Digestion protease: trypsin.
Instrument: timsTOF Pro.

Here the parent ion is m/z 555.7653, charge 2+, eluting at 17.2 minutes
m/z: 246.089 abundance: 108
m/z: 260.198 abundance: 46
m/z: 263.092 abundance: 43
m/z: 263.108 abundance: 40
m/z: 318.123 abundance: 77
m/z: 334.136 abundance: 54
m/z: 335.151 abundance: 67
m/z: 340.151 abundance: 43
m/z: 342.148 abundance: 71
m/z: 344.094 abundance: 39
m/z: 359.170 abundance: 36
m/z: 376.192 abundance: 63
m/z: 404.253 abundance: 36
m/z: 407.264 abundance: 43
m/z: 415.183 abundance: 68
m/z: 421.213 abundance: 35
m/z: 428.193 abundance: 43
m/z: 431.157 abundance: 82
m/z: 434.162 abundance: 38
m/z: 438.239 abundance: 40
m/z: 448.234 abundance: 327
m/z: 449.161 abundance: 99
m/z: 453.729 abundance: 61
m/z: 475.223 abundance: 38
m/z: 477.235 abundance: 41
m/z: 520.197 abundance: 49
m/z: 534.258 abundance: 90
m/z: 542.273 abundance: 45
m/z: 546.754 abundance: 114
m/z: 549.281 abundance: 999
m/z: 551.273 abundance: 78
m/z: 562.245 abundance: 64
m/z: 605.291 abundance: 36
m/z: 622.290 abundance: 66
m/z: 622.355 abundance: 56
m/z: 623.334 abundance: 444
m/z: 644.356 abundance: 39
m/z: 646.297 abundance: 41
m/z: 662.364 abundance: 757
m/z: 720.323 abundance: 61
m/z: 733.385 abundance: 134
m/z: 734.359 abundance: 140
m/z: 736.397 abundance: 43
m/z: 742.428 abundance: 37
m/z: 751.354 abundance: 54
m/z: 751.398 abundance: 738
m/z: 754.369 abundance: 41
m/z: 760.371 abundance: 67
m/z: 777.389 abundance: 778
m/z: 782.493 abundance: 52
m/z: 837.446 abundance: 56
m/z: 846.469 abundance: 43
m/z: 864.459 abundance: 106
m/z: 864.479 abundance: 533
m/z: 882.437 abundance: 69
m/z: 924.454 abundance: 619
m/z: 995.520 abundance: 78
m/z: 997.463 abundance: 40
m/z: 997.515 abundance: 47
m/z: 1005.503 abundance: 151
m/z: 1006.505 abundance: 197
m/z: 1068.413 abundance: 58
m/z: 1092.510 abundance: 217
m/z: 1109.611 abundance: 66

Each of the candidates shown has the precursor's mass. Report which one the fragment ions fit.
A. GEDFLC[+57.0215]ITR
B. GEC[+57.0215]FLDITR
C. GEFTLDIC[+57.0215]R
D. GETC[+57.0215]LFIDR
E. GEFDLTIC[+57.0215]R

E fits best. How many b and y ions does each candidate match? 5 for A, 1 for B, 5 for C, 1 for D and 9 for E.

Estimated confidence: 0.99
Annotation: 335.151 -> y_2 | 448.234 -> y_3 | 549.281 -> y_4 | 662.364 -> y_5 | 777.389 -> y_6 | 924.454 -> y_7 | 334.136 -> b_3 | 449.161 -> b_4 | 562.245 -> b_5 | 318.123 -> y_2-17 | 644.356 -> y_5-18 | 760.371 -> y_6-17 | 453.729 -> y_7-18(2+) | 431.157 -> b_4-18 | 534.258 -> a_5 | 546.754 -> parent-18(2+) | 477.235 -> int FDLT